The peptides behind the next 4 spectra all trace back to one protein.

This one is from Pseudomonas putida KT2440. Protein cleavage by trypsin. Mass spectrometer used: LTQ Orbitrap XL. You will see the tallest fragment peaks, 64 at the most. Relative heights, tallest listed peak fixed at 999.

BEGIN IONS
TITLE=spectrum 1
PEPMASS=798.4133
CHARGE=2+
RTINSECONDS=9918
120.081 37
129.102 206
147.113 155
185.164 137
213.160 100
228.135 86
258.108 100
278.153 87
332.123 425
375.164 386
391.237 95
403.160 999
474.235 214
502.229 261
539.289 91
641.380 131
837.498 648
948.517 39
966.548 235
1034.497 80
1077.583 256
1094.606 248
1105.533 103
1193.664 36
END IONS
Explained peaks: {"147.113": "y1", "278.153": "y2", "391.237": "y3", "641.380": "y5", "837.498": "y7", "966.548": "y8", "1094.606": "y9", "1193.664": "y10", "332.123": "b3", "403.160": "b4", "502.229": "b5", "129.102": "y1-H2O", "1077.583": "y9-NH3", "539.289": "y9-NH3++", "375.164": "a4", "474.235": "a5", "228.135": "int. VQ", "258.108": "int. QE"}
Peptide call: [Gln->pyro-Glu]-QYGAVQEPVHILMK, probability 0.99

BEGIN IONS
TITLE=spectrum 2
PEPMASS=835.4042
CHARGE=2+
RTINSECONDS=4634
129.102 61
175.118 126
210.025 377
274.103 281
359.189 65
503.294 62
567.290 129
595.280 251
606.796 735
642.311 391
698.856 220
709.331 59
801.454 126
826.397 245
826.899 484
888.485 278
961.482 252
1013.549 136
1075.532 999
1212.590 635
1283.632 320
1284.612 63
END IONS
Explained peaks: {"175.118": "y1", "503.294": "y4", "801.454": "y7", "961.482": "y8", "1075.532": "y9", "1212.590": "y10", "606.796": "y10++", "1283.632": "y11", "642.311": "y11++", "698.856": "y12++", "274.103": "b3", "595.280": "b6", "709.331": "b7", "567.290": "a6", "826.397": "parent-H2O++", "826.899": "parent-NH3++"}
Peptide call: ASDIAHNC[Carbamidomethyl]GLQSIQR, probability 0.99

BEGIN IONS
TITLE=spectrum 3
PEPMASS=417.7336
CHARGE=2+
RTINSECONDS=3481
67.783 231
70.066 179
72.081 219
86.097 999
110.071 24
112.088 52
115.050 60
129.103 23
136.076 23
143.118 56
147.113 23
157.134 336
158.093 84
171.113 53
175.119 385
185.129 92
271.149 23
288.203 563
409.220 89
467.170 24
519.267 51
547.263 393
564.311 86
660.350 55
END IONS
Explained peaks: {"175.119": "y1", "288.203": "y2", "564.311": "y4", "115.050": "b2", "271.149": "b3", "547.263": "b5", "660.350": "b6", "158.093": "y1-NH3", "519.267": "a5", "409.220": "parent-NH3++", "86.097": "imm(L/I)", "112.088": "imm(R-NH3)"}
Peptide call: GGRFELR, probability 0.98

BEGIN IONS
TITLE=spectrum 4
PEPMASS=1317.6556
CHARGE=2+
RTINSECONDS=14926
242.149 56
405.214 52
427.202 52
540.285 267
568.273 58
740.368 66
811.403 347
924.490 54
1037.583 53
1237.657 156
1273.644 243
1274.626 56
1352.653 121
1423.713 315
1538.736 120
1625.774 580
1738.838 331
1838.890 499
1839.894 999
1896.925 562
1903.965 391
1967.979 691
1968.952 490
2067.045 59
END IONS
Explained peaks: {"427.202": "y3", "540.285": "y4", "740.368": "y6", "811.403": "y7", "924.490": "y8", "1037.583": "y9", "1237.657": "y11", "1423.713": "y13", "1538.736": "y14", "1625.774": "y15", "1738.838": "y16", "1839.894": "y17", "1896.925": "y18", "1967.979": "y19", "2067.045": "y20", "242.149": "b3", "405.214": "b4", "568.273": "b5"}
Peptide call: GIAYYVAGTLSDADAELIAAELHDR, probability 0.99

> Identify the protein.
Phosphoribosylformylglycinamidine synthase (purL, Q88P16).

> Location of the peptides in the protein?
ASDIAHNCGLQSIQR (90-104), GIAYYVAGTLSDADAELIAAELHDR (108-132), QYGAVQEPVHILMK (277-290), GGRFELR (520-526).

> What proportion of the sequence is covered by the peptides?
A total of 61 of 1299 residues (5%).